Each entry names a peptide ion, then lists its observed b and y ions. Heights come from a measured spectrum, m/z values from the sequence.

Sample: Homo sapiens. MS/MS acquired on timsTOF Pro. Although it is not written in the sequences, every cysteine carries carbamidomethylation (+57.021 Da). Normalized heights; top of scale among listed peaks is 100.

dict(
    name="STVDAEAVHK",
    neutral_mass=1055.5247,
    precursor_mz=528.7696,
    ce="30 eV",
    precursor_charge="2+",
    mz=[284.172, 288.155, 383.240, 403.182, 454.277, 583.320, 654.357, 769.384, 868.452, 910.427],
    intensity=[28, 3, 30, 20, 17, 22, 31, 100, 12, 3],
    label=["y2", "b3", "y3", "b4", "y4", "y5", "y6", "y7", "y8", "b9"]
)

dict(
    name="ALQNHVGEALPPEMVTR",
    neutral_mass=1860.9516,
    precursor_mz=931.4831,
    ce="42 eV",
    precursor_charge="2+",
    mz=[276.167, 375.235, 427.230, 506.276, 564.289, 635.318, 663.357, 720.379, 732.371, 829.424, 849.421, 920.458, 942.508, 1013.545, 1033.542, 1130.595, 1199.609, 1298.677, 1356.691],
    intensity=[74, 42, 14, 82, 100, 26, 76, 54, 29, 65, 26, 73, 75, 26, 98, 26, 25, 44, 27],
    label=["y2", "y3", "b4", "y4", "b5", "y5", "b6", "b7", "y6", "y7", "b8", "b9", "y8", "y9", "b10", "b11", "y11", "y12", "b13"]
)

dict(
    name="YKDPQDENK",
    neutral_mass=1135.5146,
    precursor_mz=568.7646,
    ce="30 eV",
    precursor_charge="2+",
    mz=[261.156, 292.166, 390.198, 407.193, 505.225, 632.304, 633.284, 730.337, 747.331, 845.364, 876.373, 973.458, 990.416],
    intensity=[20, 8, 17, 88, 17, 29, 20, 92, 10, 100, 37, 18, 55],
    label=["y2", "b2", "y3", "b3", "y4", "b5", "y5", "y6", "b6", "y7", "b7", "y8", "b8"]
)

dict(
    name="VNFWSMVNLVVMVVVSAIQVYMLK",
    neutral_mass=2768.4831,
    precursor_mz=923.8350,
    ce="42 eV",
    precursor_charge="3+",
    mz=[214.119, 361.187, 391.237, 547.266, 554.301, 634.298, 653.369, 765.339, 781.428, 864.407, 894.512, 965.549, 978.450, 1052.581, 1091.534, 1151.649, 1250.718, 1289.671, 1349.786, 1420.712],
    intensity=[58, 69, 100, 64, 37, 48, 66, 81, 47, 20, 17, 33, 31, 59, 83, 53, 41, 17, 25, 41],
    label=["b2", "b3", "y3", "b4", "y4", "b5", "y5", "b6", "y6", "b7", "y7", "y8", "b8", "y9", "b9", "y10", "y11", "b11", "y12", "b12"]
)

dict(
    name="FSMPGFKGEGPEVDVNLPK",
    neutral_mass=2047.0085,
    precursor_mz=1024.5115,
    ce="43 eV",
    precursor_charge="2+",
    mz=[235.108, 244.166, 357.250, 463.201, 471.293, 570.361, 667.291, 685.388, 795.386, 852.407, 981.450, 1038.471, 1067.573],
    intensity=[17, 91, 100, 73, 51, 97, 39, 44, 36, 31, 41, 49, 61],
    label=["b2", "y2", "y3", "b4", "y4", "y5", "b6", "y6", "b7", "b8", "b9", "b10", "y10"]
)

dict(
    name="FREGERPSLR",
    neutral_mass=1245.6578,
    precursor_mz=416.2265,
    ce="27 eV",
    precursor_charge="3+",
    mz=[288.203, 304.177, 314.698, 375.235, 388.196, 407.730, 433.219, 436.722, 472.251, 472.288, 480.238, 490.241, 536.780, 619.283, 872.437, 959.469],
    intensity=[18, 36, 33, 30, 25, 51, 19, 14, 62, 100, 37, 22, 27, 14, 8, 24],
    label=["y2", "b2", "y5(2+)", "y3", "b6(2+)", "y7(2+)", "b3", "b7(2+)", "y8(2+)", "y4", "b8(2+)", "b4", "b9(2+)", "b5", "b7", "b8"]
)

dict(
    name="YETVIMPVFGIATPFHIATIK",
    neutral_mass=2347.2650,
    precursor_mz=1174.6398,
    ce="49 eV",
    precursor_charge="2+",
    mz=[293.113, 394.161, 432.282, 493.229, 545.366, 606.313, 682.425, 737.354, 829.493, 834.407, 926.546, 933.475, 1027.594, 1080.543, 1098.631, 1137.565, 1211.715, 1250.649, 1268.736, 1321.686, 1415.805, 1611.926],
    intensity=[78, 76, 97, 62, 21, 100, 27, 57, 18, 18, 22, 25, 40, 23, 39, 21, 9, 19, 17, 30, 8, 38],
    label=["b2", "b3", "y4", "b4", "y5", "b5", "y6", "b6", "y7", "b7", "y8", "b8", "y9", "b9", "y10", "b10", "y11", "b11", "y12", "b12", "y13", "y15"]
)

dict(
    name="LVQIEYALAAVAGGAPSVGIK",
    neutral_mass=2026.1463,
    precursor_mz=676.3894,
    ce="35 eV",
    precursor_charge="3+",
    mz=[213.160, 300.689, 317.218, 341.218, 416.287, 454.302, 503.319, 583.345, 600.372, 671.409, 728.430, 746.408, 785.452, 817.445, 843.975, 856.489, 930.529, 955.557, 1001.567, 1026.594, 1072.604, 1097.631, 1210.715],
    intensity=[46, 45, 38, 82, 33, 25, 11, 54, 74, 26, 26, 16, 100, 63, 23, 86, 21, 18, 47, 26, 13, 11, 34],
    label=["b2", "y6(2+)", "y3", "b3", "y4", "b4", "y5", "b5", "y6", "y7", "y8", "b6", "y9", "b7", "y18(2+)", "y10", "b8", "y11", "b9", "y12", "b10", "y13", "y14"]
)

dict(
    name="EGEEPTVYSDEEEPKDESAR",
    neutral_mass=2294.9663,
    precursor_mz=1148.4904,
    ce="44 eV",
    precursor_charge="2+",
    mz=[333.188, 445.157, 462.231, 577.258, 742.325, 802.405, 905.389, 1304.560, 1391.592],
    intensity=[68, 43, 100, 53, 99, 54, 55, 14, 29],
    label=["y3", "b4", "y4", "y5", "b7", "y7", "b8", "y11", "y12"]
)

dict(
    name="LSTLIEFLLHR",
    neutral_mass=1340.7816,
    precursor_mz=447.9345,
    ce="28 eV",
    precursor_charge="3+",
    mz=[312.178, 343.211, 415.255, 425.262, 464.274, 520.816, 538.346, 614.856, 685.414, 814.457, 927.541, 1040.625],
    intensity=[32, 15, 53, 52, 31, 61, 36, 14, 100, 53, 39, 24],
    label=["y2", "y5(2+)", "b4", "y3", "y7(2+)", "y8(2+)", "y4", "y10(2+)", "y5", "y6", "y7", "y8"]
)

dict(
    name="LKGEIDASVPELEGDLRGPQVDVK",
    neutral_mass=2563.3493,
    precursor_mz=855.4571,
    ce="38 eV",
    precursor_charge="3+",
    mz=[242.186, 246.181, 428.250, 449.759, 460.277, 506.301, 541.334, 592.325, 656.361, 713.388, 727.398, 814.430, 826.436, 875.970, 898.510, 911.981, 913.499, 919.486, 940.492, 955.005, 1012.518, 1069.060, 1133.582, 1139.594, 1160.095, 1162.092, 1183.643, 1209.629, 1226.140],
    intensity=[59, 59, 57, 100, 38, 63, 45, 48, 34, 38, 54, 20, 11, 38, 20, 36, 11, 28, 37, 42, 54, 23, 28, 9, 26, 44, 19, 28, 19],
    label=["b2", "y2", "b4", "y8(2+)", "y4", "y9(2+)", "b5", "y11(2+)", "b6", "y13(2+)", "b7", "b8", "y15(2+)", "y16(2+)", "y8", "b17(2+)", "b9", "y17(2+)", "b18(2+)", "y18(2+)", "y19(2+)", "y20(2+)", "y21(2+)", "b11", "b22(2+)", "y22(2+)", "y11", "b23(2+)", "y23(2+)"]
)

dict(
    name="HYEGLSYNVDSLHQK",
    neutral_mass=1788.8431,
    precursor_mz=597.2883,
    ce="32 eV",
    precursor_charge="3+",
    mz=[275.171, 301.130, 344.158, 364.190, 412.230, 413.725, 430.172, 470.746, 482.712, 487.194, 525.314, 532.246, 552.278, 600.278, 612.346, 687.310, 727.373, 758.347, 822.376, 826.442, 826.899, 850.373, 940.485, 964.416, 1103.548, 1178.511, 1190.580, 1378.627],
    intensity=[32, 26, 19, 24, 30, 16, 31, 14, 22, 41, 32, 26, 27, 49, 38, 83, 100, 12, 19, 39, 18, 11, 31, 28, 15, 13, 7, 20],
    label=["y2", "b2", "b6(2+)", "y6(2+)", "y3", "y7(2+)", "b3", "y8(2+)", "b8(2+)", "b4", "y4", "b9(2+)", "y9(2+)", "b5", "y5", "b6", "y6", "b13(2+)", "b14(2+)", "y7", "y14(2+)", "b7", "y8", "b8", "y9", "b10", "y10", "b12"]
)

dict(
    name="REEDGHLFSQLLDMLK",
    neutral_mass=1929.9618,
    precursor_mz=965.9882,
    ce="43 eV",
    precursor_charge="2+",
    mz=[260.197, 286.151, 391.237, 415.194, 506.264, 530.221, 587.242, 619.348, 724.301, 732.432, 837.385, 860.491, 1094.591, 1312.628],
    intensity=[100, 51, 76, 15, 15, 61, 59, 39, 61, 13, 51, 55, 13, 44],
    label=["y2", "b2", "y3", "b3", "y4", "b4", "b5", "y5", "b6", "y6", "b7", "y7", "y9", "b11"]
)